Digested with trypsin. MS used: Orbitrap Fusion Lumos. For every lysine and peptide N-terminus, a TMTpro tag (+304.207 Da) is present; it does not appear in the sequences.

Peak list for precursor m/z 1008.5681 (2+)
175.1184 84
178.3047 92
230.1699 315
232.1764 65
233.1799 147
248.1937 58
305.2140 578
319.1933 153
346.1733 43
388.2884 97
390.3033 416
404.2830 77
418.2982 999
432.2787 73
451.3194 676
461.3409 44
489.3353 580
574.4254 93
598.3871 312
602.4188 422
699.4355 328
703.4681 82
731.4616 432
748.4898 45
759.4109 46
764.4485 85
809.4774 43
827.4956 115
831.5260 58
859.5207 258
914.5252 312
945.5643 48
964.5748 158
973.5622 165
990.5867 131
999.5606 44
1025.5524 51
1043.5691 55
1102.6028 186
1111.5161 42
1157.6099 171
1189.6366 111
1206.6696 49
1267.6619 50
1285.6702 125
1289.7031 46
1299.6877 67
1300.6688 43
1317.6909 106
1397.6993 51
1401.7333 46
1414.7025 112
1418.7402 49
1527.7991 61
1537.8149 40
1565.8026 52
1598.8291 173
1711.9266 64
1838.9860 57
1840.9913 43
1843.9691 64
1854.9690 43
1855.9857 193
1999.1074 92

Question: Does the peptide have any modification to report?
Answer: None.

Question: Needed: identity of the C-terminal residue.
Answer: Lysine [K].

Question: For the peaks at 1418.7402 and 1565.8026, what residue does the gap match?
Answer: That is a gap of 147.0624, so it matches phenylalanine (F) (residue mass 147.0684).

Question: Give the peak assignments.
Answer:
ion	m/z
intact tag	305.2140
a1	390.3033
b1	418.2982
y1	451.3194
a2	461.3409
b2	489.3353
a3	574.4254
y2	598.3871
b3	602.4188
y3	699.4355
a4	703.4681
b4	731.4616
y4-H2O	809.4774
y4	827.4956
a5	831.5260
b5	859.5207
y5	914.5252
a6	945.5643
b6	973.5622
prec-H2O++	999.5606
y6-H2O	1025.5524
y6	1043.5691
b7	1102.6028
y7	1157.6099
b8	1189.6366
y8-H2O	1267.6619
y8	1285.6702
a9	1289.7031
b9-H2O	1299.6877
b9-NH3	1300.6688
b9	1317.6909
y9	1414.7025
b10	1418.7402
y10	1527.7991
a11	1537.8149
b11	1565.8026
y11	1598.8291

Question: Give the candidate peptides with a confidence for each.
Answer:
1. IALEQNESQTFK | near certain

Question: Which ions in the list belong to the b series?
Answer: b1, b2, b3, b4, b5, b6, b7, b8, b9, b10 and b11.